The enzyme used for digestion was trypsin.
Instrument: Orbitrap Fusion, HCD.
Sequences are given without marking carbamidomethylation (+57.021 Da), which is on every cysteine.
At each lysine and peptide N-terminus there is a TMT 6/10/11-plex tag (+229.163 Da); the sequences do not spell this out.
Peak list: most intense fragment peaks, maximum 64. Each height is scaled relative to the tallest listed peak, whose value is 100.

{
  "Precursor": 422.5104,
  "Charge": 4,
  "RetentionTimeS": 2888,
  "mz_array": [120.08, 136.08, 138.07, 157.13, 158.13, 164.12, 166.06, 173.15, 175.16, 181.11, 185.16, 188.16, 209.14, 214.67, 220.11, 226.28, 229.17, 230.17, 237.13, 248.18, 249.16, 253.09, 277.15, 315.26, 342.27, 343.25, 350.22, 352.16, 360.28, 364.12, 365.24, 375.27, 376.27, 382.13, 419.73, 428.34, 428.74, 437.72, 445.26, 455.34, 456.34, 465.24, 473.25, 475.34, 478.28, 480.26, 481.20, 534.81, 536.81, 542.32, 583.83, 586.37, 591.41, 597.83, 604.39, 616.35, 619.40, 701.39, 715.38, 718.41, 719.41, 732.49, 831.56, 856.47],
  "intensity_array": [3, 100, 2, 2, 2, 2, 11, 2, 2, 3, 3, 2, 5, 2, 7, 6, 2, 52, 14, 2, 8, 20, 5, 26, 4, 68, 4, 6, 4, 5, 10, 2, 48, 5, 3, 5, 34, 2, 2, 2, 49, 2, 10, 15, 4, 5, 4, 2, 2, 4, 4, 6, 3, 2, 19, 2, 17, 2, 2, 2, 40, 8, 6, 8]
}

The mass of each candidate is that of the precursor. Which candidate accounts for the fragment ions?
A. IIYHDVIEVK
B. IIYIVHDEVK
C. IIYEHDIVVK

Chosen: B (IIYIVHDEVK).

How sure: confident
Explained peaks: 136.08 immonium Y, 209.14 VH-CO internal, 230.17 tag ion, 237.13 VH internal, 249.16 IY-CO internal, 253.09 HD internal, 277.15 IY internal, 315.26 a1, 343.25 b1, 350.22 IVH internal, 352.16 VHD internal, 364.12 HDE-H2O internal, 376.27 y1, 382.13 HDE internal, 419.73 y5-H2O^2+, 428.34 a2, 428.74 y5^2+, 456.34 b2, 465.24 IVHD internal, 475.34 y2, 478.28 y6^2+, 481.20 VHDE internal, 534.81 y7^2+, 542.32 b7^2+, 586.37 y3-H2O, 591.41 a3, 604.39 y3, 616.35 y8^2+, 619.40 b3, 719.41 y4, 732.49 b4, 831.56 b5, 856.47 y5